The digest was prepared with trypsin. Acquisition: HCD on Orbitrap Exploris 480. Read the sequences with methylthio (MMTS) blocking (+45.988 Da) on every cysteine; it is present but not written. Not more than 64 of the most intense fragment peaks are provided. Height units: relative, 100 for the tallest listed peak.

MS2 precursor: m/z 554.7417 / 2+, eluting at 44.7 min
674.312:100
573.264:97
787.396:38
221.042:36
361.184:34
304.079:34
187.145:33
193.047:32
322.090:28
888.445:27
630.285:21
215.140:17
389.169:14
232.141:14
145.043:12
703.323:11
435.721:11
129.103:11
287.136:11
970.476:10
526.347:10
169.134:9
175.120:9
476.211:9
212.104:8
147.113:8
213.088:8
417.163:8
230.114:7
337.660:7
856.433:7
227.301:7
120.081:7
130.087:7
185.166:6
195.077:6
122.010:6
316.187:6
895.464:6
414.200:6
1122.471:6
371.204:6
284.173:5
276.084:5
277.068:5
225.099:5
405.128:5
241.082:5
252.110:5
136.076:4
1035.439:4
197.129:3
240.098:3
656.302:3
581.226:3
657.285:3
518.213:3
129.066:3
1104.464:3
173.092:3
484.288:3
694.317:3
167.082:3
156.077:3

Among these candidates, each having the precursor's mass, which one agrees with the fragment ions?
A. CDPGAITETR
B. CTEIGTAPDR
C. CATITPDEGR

The peptide is CATITPDEGR (C).

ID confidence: 99%
Fragment ions: 175.120 y1, 232.141 y2, 361.184 y3, 476.211 y4, 573.264 y5, 287.136 y5²⁺, 674.312 y6, 337.660 y6²⁺, 787.396 y7, 888.445 y8, 221.042 b2, 322.090 b3, 656.302 y6-H2O, 657.285 y6-NH3, 435.721 y8-H2O²⁺, 304.079 b3-H2O, 417.163 b4-H2O, 518.213 b5-H2O, 122.010 a1, 193.047 a2, 173.092 AT internal, 187.145 TI-CO internal, 197.129 TI-H2O internal, 213.088 PD internal, 215.140 TI internal, 316.187 TIT internal